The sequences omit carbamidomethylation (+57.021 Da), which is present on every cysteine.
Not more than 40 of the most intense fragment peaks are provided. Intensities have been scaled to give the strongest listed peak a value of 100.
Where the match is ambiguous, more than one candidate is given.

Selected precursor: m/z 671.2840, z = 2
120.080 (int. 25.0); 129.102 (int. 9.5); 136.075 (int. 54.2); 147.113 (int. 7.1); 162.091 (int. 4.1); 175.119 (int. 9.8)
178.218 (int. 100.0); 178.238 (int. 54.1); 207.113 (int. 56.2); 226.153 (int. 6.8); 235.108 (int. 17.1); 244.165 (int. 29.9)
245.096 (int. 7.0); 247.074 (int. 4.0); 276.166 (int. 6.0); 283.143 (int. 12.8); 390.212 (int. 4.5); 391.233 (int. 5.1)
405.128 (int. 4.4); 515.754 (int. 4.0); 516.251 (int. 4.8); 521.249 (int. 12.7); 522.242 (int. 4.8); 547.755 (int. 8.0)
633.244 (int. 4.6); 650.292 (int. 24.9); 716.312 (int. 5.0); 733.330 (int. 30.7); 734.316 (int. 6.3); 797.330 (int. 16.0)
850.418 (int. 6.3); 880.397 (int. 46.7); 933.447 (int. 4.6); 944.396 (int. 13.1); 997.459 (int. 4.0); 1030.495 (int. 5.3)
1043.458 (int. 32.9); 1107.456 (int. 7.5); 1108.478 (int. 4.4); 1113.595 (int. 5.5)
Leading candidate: SFYFM(ox)EMNTR (99%)
Modifications: oxidation on M5
Mass error: +0.4 ppm
Explained intensity: 53%
Cleavages seen: 8 of 9
Residues whose order the peaks leave open: S1-F2
Peak labels: y_1 = 175.119 | y_2 = 276.166 | y_3 = 390.212 | y_4 = 521.249 | y_5 = 650.292 | y_6 = 797.330 | y_7 = 944.396 | y_8 = 1107.456 | b_2 = 235.108 | y_6-CH4SO = 733.330 | y_7-CH4SO = 880.397 | y_8-CH4SO = 1043.458 | a_2 = 207.113 | imm. F = 120.080 | imm. Y = 136.075

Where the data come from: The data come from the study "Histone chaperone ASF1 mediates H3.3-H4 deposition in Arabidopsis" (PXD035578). Biological source: Arabidopsis thaliana. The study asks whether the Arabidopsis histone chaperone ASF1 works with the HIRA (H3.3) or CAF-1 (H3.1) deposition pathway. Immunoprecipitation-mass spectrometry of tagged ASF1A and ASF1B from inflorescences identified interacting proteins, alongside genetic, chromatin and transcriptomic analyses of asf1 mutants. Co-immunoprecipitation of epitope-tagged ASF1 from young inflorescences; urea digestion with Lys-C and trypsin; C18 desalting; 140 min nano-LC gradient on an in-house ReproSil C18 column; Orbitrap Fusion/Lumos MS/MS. Sample conditions: strain: Col-0; method: IP-MS, 140 min gradient, Orbitrap. Protease used: trypsin. Fragmentation was carried out by HCD.